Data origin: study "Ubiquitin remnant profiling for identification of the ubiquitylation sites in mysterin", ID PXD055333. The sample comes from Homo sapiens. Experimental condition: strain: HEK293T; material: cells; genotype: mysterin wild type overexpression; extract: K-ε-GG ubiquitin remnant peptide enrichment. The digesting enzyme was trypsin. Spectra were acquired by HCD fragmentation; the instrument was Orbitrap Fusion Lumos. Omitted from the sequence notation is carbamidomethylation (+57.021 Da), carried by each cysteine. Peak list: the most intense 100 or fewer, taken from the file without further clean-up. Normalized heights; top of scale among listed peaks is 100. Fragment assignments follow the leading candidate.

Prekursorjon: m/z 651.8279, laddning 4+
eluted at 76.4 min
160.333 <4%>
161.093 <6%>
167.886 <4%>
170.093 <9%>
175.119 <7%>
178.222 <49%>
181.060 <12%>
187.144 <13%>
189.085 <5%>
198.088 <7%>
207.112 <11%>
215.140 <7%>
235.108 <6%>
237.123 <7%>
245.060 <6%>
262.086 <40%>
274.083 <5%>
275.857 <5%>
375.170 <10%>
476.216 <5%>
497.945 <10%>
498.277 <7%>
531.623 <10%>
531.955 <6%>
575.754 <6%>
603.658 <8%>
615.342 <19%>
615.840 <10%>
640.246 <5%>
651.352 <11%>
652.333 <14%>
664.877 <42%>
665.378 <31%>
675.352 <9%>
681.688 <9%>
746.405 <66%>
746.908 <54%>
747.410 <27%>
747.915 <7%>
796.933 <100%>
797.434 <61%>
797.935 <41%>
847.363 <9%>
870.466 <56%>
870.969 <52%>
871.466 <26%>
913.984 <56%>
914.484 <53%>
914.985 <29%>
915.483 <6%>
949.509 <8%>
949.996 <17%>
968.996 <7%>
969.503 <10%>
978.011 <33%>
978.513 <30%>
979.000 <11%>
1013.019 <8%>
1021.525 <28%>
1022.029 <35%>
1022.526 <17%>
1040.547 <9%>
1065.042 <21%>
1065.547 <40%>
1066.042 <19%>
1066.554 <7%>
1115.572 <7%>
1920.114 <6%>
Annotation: y1 = 175.119; y8^2+ = 615.342; y9^2+ = 664.877; y10^2+ = 746.405; y10^3+ = 497.945; y11^2+ = 796.933; y11^3+ = 531.623; y12^2+ = 870.466; y13^2+ = 913.984; y14^2+ = 949.509; y15^2+ = 978.011; y16^2+ = 1021.525; y17^2+ = 1065.042; y18^2+ = 1115.572; b2 = 262.086; b3 = 375.170; b4 = 476.216; y15-18^2+ = 968.996; y15-17^2+ = 969.503; y16-17^2+ = 1013.019; b2-64 = 198.088; b2-17 = 245.060; b9-18 = 847.363; int. TS-28 = 161.093; int. LT-28 = 187.144; int. TS = 189.085; int. SF-28 = 207.112; int. LT = 215.140; int. SF = 235.108; y10^3+ M+1 = 498.277; y11^3+ M+1 = 531.955; y8^2+ M+1 = 615.840; y9^2+ M+1 = 665.378; y10^2+ M+1 = 746.908; y10^2+ M+2 = 747.410; y10^2+ M+3 = 747.915; y11^2+ M+1 = 797.434; y11^2+ M+2 = 797.935; y12^2+ M+1 = 870.969; y12^2+ M+2 = 871.466; y13^2+ M+1 = 914.484; y13^2+ M+2 = 914.985; y13^2+ M+3 = 915.483; y15^2+ M+1 = 978.513; y16^2+ M+1 = 1022.029; y16^2+ M+2 = 1022.526; y17^2+ M+1 = 1065.547; y17^2+ M+2 = 1066.042
Candidate sequences:
#1 NM(ox)LTSSGASFTYVK(gg)EIEVWRR (99%)
Mods: oxidation on M2 and a diglycine remnant of ubiquitin on K14
Formula: C114H178N32O36S
Monoisotopic mass: 2603.2802 Da
Error: +0.9 ppm
Share of listed intensity explained: 85%
Backbone bonds with an ion: 13 of 20
Taxon: Homo sapiens
Measured neutral mass: 2603.282 Da
Order not fixed by the main ion series: N1-M2, K14-R20